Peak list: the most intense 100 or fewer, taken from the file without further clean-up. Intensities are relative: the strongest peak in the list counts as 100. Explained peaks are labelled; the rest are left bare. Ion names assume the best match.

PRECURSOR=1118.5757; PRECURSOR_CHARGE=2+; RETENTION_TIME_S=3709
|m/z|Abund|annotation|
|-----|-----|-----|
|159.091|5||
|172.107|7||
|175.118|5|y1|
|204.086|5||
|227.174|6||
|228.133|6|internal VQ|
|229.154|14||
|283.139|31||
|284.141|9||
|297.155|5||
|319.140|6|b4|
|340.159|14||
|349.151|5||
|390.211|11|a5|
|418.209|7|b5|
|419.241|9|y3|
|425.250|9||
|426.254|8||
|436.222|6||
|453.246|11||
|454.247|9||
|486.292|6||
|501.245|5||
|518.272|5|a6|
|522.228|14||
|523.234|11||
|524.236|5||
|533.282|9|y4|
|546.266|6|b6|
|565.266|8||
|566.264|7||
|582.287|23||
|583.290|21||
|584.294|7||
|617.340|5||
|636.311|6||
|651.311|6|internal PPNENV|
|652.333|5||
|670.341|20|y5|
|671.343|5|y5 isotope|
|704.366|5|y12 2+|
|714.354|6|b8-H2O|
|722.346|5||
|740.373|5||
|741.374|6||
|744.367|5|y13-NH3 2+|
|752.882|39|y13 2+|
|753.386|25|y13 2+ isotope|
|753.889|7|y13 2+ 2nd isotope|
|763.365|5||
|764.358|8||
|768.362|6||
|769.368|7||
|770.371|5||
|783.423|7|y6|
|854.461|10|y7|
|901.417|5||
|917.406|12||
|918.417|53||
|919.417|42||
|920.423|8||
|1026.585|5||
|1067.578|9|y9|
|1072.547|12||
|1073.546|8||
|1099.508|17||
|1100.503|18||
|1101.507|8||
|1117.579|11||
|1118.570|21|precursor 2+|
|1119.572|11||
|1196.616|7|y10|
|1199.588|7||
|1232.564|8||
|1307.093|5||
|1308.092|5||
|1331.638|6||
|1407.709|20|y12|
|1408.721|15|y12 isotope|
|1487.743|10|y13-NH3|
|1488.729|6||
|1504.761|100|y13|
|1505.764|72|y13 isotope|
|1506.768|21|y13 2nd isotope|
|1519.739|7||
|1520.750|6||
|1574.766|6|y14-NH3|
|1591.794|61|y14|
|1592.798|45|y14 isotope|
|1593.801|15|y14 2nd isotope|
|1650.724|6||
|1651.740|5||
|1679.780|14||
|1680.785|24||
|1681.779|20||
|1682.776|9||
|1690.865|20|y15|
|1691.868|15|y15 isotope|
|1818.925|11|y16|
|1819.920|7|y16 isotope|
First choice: GFGGVQVSPPNENVAIHNPFR
Assignment confidence: 0.90
Modified residues: none; Elemental formula: C100H150N30O29; Calculated mass: 2235.1185 Da; Mass error: +8.2 ppm; Share of listed intensity explained: 50%; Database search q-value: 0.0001; Observed mass: 2235.137 Da; Order taken from the database: G1-G4, P10-N11, N13-V14, P19-F20

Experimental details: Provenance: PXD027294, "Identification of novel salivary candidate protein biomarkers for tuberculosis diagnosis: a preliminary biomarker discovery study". The sample under study is from Homo sapiens. Experimental condition: material: saliva. The proteins were cleaved with trypsin. Spectra from Q Exactive, fragmentation method HCD.